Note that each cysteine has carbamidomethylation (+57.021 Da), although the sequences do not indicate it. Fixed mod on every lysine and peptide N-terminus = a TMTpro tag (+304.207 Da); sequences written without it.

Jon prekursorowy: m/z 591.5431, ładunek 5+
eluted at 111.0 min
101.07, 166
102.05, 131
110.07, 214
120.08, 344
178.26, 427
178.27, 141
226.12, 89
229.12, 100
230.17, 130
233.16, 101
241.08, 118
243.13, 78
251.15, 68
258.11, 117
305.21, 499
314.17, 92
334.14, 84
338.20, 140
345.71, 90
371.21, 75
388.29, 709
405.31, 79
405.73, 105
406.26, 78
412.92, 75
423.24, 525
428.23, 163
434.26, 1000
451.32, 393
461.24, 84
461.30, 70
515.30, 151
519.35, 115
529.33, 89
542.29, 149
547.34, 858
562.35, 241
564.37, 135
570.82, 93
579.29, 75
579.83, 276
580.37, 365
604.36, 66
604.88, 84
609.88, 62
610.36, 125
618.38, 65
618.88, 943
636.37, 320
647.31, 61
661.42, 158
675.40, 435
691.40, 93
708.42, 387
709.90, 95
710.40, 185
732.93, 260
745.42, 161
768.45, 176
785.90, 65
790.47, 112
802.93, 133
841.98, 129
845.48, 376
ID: EIQEKLDAFIEALHQEK
P(correct): 0.99
Mods: only the fixed ones; Elemental formula: C115[13C]21H220N26[15N]6O39; Theoretical neutral mass: 2952.6742 Da; Explained intensity: 76%; Bond coverage: 14 of 16; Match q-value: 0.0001
What each peak is:
b1	434.26
b5^2+	618.88
b2	547.34
y4^2+	423.24
intact tag	305.21
b3	675.40
y1	451.32
y3	708.42
y4	845.48
y2	580.37
imm(F)	120.08
y8^2+	636.37
y7^2+	579.83
b7^2+	732.93
y2-H2O	562.35
imm(H)	110.07
b8^2+	768.45
imm(Q)	101.07
y10^2+	745.42
int(KLD)	661.42
y6^2+	515.30
y11^2+	802.93
imm(E)	102.05
b9^2+	841.98
b5-NH3^2+	610.36
int(QE)	258.11
a2	519.35
int(EKLD)	790.47
int(LD)	229.12
y9^2+	709.90
y3-NH3	691.40
y7-H2O^2+	570.82
int(IEA)	314.17
y3-H2O^2+	345.71
b2-H2O	529.33
int(DAF)	334.14
int(AFIE)	461.24
int(IE)	243.13
a1	406.26
int(LH)	251.15
b5-H2O^2+	609.88

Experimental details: Origin (species): Mus musculus. Sample conditions: material: heart. Cleaved with trypsin. The fragmentation method was HCD, and the measurements were made on Orbitrap Fusion Lumos.